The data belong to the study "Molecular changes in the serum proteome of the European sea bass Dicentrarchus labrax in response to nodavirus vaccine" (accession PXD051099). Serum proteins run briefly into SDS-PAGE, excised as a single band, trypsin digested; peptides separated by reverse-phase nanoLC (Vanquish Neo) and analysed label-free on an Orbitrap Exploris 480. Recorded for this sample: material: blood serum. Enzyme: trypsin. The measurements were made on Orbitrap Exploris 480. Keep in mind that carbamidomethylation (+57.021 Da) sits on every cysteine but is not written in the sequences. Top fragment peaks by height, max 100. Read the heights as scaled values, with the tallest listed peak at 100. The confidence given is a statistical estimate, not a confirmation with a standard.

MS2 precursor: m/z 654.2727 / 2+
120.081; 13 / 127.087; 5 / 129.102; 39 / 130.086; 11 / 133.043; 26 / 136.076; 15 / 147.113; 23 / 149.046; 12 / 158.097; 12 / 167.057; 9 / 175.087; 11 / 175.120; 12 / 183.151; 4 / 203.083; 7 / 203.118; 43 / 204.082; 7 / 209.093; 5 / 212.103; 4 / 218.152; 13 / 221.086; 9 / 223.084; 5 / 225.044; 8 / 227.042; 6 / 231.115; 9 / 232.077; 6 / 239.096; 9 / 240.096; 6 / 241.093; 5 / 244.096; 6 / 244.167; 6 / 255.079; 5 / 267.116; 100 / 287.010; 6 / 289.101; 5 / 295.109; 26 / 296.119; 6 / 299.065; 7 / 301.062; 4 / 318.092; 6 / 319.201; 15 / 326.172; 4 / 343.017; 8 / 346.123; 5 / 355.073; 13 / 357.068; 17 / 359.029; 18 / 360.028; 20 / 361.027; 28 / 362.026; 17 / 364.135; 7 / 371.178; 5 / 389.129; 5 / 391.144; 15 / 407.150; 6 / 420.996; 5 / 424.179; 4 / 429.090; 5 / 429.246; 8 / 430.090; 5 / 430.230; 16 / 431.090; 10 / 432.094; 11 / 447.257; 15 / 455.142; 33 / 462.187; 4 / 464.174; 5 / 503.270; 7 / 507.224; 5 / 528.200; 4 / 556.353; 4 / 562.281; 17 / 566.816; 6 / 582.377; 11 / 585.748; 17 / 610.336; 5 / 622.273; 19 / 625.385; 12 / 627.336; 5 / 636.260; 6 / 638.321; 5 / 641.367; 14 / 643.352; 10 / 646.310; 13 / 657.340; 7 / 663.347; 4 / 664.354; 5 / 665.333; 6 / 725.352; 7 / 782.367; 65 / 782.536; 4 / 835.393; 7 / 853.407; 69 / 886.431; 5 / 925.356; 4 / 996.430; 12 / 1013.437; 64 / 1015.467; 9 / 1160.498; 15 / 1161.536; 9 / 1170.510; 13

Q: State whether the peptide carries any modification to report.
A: Yes, it has oxidation on M1.

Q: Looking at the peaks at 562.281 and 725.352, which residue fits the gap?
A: Difference 163.071, in line with tyrosine (Y) (residue mass 163.063).

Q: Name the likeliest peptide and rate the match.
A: M[Oxidation]FCAGYDQTAK (0.99)

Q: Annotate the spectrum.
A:
- F immonium, 120.081
- y1-H2O, 129.102
- y1-NH3, 130.086
- C(cam) immonium, 133.043
- Y immonium, 136.076
- y1, 147.113
- internal-CA-CO, 204.082
- y2, 218.152
- b2-CH4SO, 231.115
- internal-CA, 232.077
- internal-DQ, 244.096
- a2, 267.116
- b2, 295.109
- y3, 319.201
- b3-CH4SO, 391.144
- y4-H2O, 429.246
- y4-NH3, 430.230
- y4, 447.257
- b3, 455.142
- y9(2+), 507.224
- y5, 562.281
- prec-CH4SO(2+), 622.273
- y6, 725.352
- y7, 782.367
- y8-H2O, 835.393
- y8, 853.407
- b8-CH4SO, 925.356
- y9, 1013.437
- y10, 1160.498

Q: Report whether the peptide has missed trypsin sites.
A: Count: 0.